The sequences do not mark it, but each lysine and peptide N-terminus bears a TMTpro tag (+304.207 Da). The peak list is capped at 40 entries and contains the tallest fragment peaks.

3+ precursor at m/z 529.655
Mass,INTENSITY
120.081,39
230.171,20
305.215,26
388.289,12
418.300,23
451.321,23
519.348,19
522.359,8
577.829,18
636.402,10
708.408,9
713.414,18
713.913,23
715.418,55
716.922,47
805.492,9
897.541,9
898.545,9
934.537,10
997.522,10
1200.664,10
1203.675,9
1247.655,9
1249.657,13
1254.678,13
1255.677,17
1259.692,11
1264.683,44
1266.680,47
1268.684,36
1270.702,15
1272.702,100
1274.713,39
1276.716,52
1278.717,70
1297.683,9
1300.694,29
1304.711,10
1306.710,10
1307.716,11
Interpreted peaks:
| m/z | ion |
|---|---|
| 451.321 | y1 +K |
| 522.359 | y2 +A |
| 636.402 | y3 +N |
| 418.300 | b1 +L |
| 519.348 | b2 +T |
| 805.492 | b4-NH3 |
| 934.537 | b5-NH3 |
| 120.081 | imm(F) |
| 305.215 | tag ion |
Rank 1: LTFRENAK (confidence 0.90)
Modifications: only the fixed ones
Theoretical neutral mass: 1585.9437 Da
Explained intensity: 18%
Source protein: Microtubule-associated protein tau (Mapt, P10637)
Protein positions: 668-675
Order taken from the database: F3-E5

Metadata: Sampled organism(s): Mus musculus. Sample conditions: strain: Ts65Dn x B6C3F1 offspring; material: cerebral cortex synaptic fraction; extract: Triton-insoluble synaptic fraction. Proteins were subjected to digestion with trypsin. Instrument for these spectra: Orbitrap Fusion.